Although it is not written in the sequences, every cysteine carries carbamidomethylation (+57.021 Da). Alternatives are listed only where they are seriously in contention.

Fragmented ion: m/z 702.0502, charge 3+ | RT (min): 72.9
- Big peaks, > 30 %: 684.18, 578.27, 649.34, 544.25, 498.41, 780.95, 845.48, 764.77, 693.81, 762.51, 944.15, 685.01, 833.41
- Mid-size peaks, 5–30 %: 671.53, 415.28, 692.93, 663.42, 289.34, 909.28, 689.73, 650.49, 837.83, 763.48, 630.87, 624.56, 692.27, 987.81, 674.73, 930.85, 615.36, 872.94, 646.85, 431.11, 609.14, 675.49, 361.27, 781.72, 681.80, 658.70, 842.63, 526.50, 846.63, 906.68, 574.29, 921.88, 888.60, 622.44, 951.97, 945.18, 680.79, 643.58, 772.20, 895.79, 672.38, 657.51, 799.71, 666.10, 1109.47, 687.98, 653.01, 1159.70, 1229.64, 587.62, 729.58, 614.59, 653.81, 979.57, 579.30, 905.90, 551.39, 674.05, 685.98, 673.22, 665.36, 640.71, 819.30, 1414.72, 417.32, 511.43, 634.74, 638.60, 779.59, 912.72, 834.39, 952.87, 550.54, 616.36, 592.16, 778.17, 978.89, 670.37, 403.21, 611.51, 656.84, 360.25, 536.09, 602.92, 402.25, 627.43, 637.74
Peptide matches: {"TTLVEPTSGNTGIALAFAAAAK": "99%"}
Modifications: none | Bonds covered: 14 of 21 | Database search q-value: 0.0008 | Residues the ladder does not order: L3-V4, P6-T7, G9-T11, G12-I13
Annotated peaks: 360.25 [y4]; 415.28 [b4]; 417.32 [y9++]; 431.11 [y5]; 544.25 [b5]; 551.39 [b11++]; 578.27 [y6]; 579.30 [y6 isotope]; 638.60 [y14++]; 649.34 [y7]; 650.49 [y7 isotope]; 681.80 [y15++]; 762.51 [y8]; 763.48 [y8 isotope]; 780.95 [y17++]; 833.41 [y9]; 834.39 [y9 isotope]; 845.48 [y18++]; 872.94 [b18++]; 944.15 [b20++]; 951.97 [y20++]; 979.57 [b21++]

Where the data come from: The proteins had been digested by trypsin. Recorded on LTQ Orbitrap Elite. Fragment masses are of low resolution, good to about 0.5 m/z.